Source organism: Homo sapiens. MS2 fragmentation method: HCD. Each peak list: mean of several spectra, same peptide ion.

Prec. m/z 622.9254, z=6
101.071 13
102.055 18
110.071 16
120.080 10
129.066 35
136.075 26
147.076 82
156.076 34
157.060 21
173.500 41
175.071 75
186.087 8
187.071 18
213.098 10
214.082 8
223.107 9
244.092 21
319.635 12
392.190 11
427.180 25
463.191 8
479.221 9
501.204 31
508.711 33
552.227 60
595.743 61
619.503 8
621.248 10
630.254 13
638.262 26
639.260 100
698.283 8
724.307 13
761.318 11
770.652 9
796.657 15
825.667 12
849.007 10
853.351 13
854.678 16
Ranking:
#1 SSSSGQHGSGLGESSGFGHHESSSGQSSSYSQHGSGSGH	0.90
Molecular formula: C147H214N52O64
Monoisotopic mass: 3731.5089 Da
Species: Homo sapiens
Explained peaks: 156.076 = y1, 213.098 = y2, 501.204 = y6, 638.262 = y7, 319.635 = y7^2, 853.351 = y9, 427.180 = y9^2, 508.711 = y10^2, 552.227 = y11^2, 595.743 = y12^2, 639.260 = y13^2, 796.657 = y24^3, 825.667 = y25^3, 854.678 = y26^3, 175.071 = b2, 630.254 = y13-H2O^2, 157.060 = b2-H2O, 244.092 = b3-H2O, 621.248 = b14-NH3^2, 147.076 = a2, 186.087 = internal GQ, 187.071 = internal GE, 479.221 = internal FGHH, 101.071 = Q immonium, 102.055 = E immonium, 110.071 = H immonium, 120.080 = F immonium, 136.075 = Y immonium